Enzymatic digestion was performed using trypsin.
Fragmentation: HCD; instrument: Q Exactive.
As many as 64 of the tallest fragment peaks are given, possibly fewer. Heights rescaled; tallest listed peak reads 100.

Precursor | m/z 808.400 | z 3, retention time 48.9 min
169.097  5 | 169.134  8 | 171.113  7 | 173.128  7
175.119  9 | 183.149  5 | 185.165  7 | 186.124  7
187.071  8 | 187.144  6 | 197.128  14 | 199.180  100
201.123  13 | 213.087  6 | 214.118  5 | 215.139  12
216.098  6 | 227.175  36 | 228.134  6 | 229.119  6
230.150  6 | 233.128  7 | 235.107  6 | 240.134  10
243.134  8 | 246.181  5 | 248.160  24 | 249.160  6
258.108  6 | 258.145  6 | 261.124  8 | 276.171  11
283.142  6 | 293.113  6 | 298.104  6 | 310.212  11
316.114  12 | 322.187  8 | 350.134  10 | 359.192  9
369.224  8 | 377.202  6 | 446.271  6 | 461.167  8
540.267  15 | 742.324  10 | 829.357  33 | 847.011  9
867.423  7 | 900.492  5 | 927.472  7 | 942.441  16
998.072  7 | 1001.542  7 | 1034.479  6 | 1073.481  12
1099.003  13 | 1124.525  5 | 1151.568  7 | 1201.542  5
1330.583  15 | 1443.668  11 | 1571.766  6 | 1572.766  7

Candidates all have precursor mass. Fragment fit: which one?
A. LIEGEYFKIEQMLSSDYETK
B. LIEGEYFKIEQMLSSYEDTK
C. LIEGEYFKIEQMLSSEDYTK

Choose A, LIEGEYFKIEQMLSSDYETK. Matches (b and y ions) = 14 for A, 12 for B and 12 for C.

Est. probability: 99%
Fragment assignments:
199.180	a2
227.175	b2
829.357	y7
248.160	y2
942.441	y8
1330.583	y11
540.267	y4
1099.003	y18²⁺
201.123	int(LS)
215.139	int(IE-CO)
1073.481	y9
316.114	int(EGE)
1443.668	y12
276.171	int(FK)
742.324	y6
350.134	int(GEY)
359.192	y3-H2O
243.134	int(IE)
187.071	int(EG)
173.128	int(LS-CO)
1572.766	y13 iso1
1034.479	y17²⁺
230.150	y2-H2O
293.113	int(EY)
1571.766	y13
298.104	int(EGE-H2O)
258.108	int(EQ)
377.202	y3
1201.542	y10